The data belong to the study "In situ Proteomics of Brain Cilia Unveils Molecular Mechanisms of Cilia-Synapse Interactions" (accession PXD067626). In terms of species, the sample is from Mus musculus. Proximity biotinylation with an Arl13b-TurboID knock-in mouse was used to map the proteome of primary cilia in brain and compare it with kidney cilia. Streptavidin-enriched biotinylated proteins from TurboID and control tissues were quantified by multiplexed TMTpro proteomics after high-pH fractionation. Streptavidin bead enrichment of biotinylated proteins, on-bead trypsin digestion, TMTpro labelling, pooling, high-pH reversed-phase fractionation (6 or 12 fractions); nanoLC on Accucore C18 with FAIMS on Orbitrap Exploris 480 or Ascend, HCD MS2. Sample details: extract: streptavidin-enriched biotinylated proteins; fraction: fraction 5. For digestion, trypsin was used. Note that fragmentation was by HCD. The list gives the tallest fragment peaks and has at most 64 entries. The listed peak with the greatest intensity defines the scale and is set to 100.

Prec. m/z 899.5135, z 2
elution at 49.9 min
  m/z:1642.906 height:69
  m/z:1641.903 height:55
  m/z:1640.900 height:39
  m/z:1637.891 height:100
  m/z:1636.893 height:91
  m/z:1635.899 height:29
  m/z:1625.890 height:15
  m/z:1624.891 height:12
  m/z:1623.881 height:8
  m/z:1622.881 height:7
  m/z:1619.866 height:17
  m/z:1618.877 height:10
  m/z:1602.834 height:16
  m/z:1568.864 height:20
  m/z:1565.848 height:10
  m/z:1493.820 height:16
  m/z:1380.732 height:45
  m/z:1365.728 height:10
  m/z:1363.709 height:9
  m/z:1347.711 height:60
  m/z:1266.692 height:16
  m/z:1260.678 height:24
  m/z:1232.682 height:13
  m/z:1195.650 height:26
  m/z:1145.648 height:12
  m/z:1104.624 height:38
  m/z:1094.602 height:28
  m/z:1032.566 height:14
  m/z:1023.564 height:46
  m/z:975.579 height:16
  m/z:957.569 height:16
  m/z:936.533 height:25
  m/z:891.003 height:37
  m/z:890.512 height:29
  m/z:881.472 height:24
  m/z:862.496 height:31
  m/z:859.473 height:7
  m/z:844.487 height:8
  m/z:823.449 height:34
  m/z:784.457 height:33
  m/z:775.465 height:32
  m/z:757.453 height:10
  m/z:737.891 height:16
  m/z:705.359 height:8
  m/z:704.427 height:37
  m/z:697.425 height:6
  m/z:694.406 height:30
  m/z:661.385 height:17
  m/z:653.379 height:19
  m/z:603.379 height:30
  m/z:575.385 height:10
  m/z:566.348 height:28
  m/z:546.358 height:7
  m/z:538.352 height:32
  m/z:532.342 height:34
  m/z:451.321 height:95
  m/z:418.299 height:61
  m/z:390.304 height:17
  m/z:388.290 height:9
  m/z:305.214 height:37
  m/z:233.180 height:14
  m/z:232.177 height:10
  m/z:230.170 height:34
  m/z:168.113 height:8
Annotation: y(1) +K(+304.21) (451.321), y(2) +D (566.348), y(3) +Q (694.406), y(4) +E (823.449), y(5) +L (936.533), y(6) +S (1023.564), y(7) +A (1094.602), y(8) +T (1195.650), y(9) +A (1266.692), y(10) +N (1380.732), b(1) +(+304.21)-L (418.299), b(2) +N (532.342), b(3) +A (603.379), b(4) +T (704.427), b(5) +A (775.465), b(6) +S (862.496), b(7) +L (975.579), b(8) +E (1104.624), b(9) +Q (1232.682), b(10) +D (1347.711), y(10)-NH3 (1363.709), b(5)-H2O (757.453), b(6)-H2O (844.487), b(7)-H2O (957.569), a(1) (390.304), a(3) (575.385), p-H2O++ (890.512), p-NH3++ (891.003), intact tag (305.214)
Top candidate: (+304.21)-LNATASLEQDK(+304.21)
Estimated confidence: 99%
Modified residues: a TMTpro tag on the N-terminus and a TMTpro tag on K11 | Calculated monoisotopic mass: 1797.0129 Da | Precursor error: -0.3 ppm | Explained intensity: 52% | From protein: Wolframin (Wfs1, P56695) | Observed mass: 1797.012 Da | Residues whose order the peaks leave open: none